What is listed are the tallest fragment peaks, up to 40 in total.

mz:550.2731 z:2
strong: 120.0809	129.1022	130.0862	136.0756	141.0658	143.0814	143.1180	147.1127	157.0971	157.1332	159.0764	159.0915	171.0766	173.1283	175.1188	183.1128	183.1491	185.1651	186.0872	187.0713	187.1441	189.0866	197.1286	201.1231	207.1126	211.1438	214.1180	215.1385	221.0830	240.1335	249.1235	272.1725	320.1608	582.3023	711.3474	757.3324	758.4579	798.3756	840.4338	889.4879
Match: STLSEFYPR 99%
PTMs: none | Elemental formula: C50H74N12O16 | Calculated mass: 1098.5346 Da | Backbone bonds with an ion: 6 of 8 | Source protein: V-type proton ATPase subunit B, brain isoform (Atp6v1b2, P62814) | Residues: 498-506 | Peptide ends: one end was not made by the enzyme | Residues the ladder does not order: S1-T2, F6-Y7
What each peak is:
  120.0809 F immonium
  136.0756 Y immonium
  171.0766 b2-H2O
  175.1188 y1
  189.0866 b2
  272.1725 y2
  582.3023 y4
  711.3474 y5
  798.3756 y6

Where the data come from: Organism(s): Mus musculus. The study examines how loss of complex I subunit NDUFS4, in a mouse model of Leigh syndrome, affects complex I structure, assembly and function. This dataset gives label-free relative quantification of proteins in kidney mitochondrial membranes from wild-type and ndufs4 knockout littermates, with repeated injections of one sample per genotype. Conditions of this sample: material: kidney mitochondrial membranes; genotype: wild type; health: healthy; time: age 4-5 weeks. Digestion was done with trypsin. Acquisition details: instrument Q Exactive HF, fragmentation HCD.